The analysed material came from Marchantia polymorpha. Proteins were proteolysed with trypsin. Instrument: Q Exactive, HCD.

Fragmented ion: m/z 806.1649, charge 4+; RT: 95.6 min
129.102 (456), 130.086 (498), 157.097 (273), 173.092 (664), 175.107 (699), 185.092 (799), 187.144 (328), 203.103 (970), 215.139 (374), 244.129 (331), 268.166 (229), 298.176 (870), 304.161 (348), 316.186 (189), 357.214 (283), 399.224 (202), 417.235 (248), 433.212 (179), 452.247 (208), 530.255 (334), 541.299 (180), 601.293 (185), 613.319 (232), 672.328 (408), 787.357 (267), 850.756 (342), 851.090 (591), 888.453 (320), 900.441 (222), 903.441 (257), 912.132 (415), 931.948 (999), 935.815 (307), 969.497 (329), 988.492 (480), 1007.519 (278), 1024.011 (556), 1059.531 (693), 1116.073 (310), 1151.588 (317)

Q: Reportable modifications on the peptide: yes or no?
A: Yes, this peptide has oxidation on M9.

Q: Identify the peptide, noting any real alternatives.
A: TTLTAALTM[+15.9949]ALAAIGGGAGKKYEDIDAAPEER
Chance of being right: 99%

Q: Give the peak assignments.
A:
ion	m/z
y(2) +ER	304.16
y(3) +E	433.21
y(4) +P	530.26
y(5) +A	601.29
y(6) +A	672.33
y(7) +D	787.36
y(8) +I	900.44
y(17) 2+	903.44
y(18) 2+ +G	931.95
y(19) 2+ +I	988.49
y(20) 2+ +A	1024.01
y(21) 2+ +A	1059.53
y(22) 2+ +L	1116.07
y(23) 2+ +A	1151.59
y(25) 3+ +TM[+15.9949]	850.76
y(26) 3+ +L	888.45
y(27) 3+ +A	912.13
y(28) 3+ +A	935.82
y(29) 3+ +T	969.50
b(2) +TT	203.10
b(3) +L	316.19
b(4) +T	417.24
b(2)-H2O	185.09
b(3)-H2O	298.18
b(4)-H2O	399.22
b(6)-H2O	541.30
a(2)	175.11
internal TA	173.09
internal TL-CO	187.14
internal TL	215.14
internal TAA	244.13
internal LTAA	357.21
y(25) 3+ M+1	851.09

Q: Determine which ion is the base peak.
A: m/z: 931.948 | Ion: y(18) 2+ | Description: the last 18 residues (GGGAGKKYEDIDAAPEER), charge 2+

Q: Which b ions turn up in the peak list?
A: b2, b3 and b4.

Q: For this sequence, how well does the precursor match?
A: With a calculated m/z of 806.1644, the error comes to +0.6 ppm.